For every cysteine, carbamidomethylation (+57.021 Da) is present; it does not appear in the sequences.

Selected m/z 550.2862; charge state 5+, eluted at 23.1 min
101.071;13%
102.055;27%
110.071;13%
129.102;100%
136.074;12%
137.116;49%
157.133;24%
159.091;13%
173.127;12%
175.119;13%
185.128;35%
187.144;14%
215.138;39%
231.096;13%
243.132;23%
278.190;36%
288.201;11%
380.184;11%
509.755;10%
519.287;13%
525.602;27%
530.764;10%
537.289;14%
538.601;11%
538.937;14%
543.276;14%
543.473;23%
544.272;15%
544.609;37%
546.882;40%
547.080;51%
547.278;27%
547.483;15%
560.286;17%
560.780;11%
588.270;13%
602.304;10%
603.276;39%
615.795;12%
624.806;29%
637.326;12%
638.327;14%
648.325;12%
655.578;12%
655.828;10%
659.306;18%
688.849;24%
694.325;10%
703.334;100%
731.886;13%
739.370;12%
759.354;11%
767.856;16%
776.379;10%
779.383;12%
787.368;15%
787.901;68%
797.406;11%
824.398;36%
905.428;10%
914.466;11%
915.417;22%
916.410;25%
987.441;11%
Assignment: KTETQEKNTLPTKETIEQEKRSE (confidence 0.99)
Modifications: none; Formula: C114H195N33O45; Theoretical neutral mass: 2746.3985 Da; Precursor mass error: -1.4 ppm; Explained intensity: 33%; Backbone bonds with an ion: 11 of 22; Observed mass: 2746.395 Da; Order not shown by the fragments: K1-T9, K20-E23
Identified fragments:
519.287,y4
648.325,y5 +E
776.379,y6 +Q
905.428,y7 +E
509.755,y8^2+ +I
560.286,y9^2+ +T
624.806,y10^2+ +E
688.849,y11^2+ +K
739.370,y12^2+ +T
787.901,y13^2+ +P
525.602,y13^3+
530.764,b9^2+
759.354,y6-NH3
380.184,y6-NH3^2+
615.795,y10-H2O^2+
779.383,y13-NH3^2+
546.882,precursor-NH3^5+
101.071,imm(Q)
102.055,imm(E)
547.080,precursor-NH3^5+ iso1
547.278,precursor-NH3^5+ iso2
547.483,precursor-NH3^5+ iso3

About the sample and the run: The sample derives from Homo sapiens. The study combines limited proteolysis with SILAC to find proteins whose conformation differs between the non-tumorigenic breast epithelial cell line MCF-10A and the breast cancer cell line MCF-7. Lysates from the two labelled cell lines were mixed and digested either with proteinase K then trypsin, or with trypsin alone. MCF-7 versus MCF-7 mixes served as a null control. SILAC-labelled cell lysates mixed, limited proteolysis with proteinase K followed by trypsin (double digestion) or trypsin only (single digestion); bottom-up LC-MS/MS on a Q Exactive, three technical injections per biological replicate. The sample: material: cell lysate; method: SILAC, Q Exactive; silac pair: MCF-10A vs MCF-7. For these spectra the fragmentation method was HCD.